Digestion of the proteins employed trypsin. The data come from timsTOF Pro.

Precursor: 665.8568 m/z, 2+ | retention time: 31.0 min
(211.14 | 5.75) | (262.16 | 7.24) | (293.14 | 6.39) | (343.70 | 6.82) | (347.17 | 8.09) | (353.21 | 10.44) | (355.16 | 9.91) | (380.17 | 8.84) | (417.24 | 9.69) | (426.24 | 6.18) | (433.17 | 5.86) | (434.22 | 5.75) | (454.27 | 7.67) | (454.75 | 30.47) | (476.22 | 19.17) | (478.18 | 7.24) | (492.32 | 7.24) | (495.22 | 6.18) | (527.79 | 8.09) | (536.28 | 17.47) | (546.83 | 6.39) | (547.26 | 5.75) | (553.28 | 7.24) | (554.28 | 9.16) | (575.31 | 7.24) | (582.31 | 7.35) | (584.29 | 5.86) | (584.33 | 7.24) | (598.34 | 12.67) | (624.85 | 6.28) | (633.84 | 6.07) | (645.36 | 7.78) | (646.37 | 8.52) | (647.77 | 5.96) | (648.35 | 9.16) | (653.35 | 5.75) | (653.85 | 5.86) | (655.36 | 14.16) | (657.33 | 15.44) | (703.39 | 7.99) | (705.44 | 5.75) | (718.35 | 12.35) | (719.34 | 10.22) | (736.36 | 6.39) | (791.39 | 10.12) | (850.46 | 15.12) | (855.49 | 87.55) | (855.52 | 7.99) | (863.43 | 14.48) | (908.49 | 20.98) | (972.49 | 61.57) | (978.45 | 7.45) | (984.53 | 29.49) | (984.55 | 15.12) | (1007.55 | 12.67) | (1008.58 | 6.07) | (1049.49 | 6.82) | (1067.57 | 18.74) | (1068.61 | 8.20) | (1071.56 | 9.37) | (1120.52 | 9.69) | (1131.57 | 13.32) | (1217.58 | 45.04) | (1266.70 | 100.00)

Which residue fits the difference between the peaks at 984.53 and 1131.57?
Observed 147.04, residue mass 147.04, matched to methionine (M) with oxidation.

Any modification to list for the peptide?
Yes. Mods: oxidation on M3.

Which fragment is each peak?
417.24: y3+ +ELR
645.36: y5+ +VE
855.49: y7+ +PI
984.53: y8+ +E
1131.57: y9+ +M[Oxidation]
347.17: b3+ +AKM[Oxidation]
476.22: b4+ +E
1067.57: y9-CH4SO+
850.46: b8-CH4SO+
657.33: parent-NH3++

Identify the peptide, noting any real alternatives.
AKM[Oxidation]EPIVEELR
Certainty: firm, 99%

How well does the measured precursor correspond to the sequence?
The m/z calculates to 665.8554, so the error is +2.1 ppm.

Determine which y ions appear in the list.
y3, y5, y7, y8 and y9.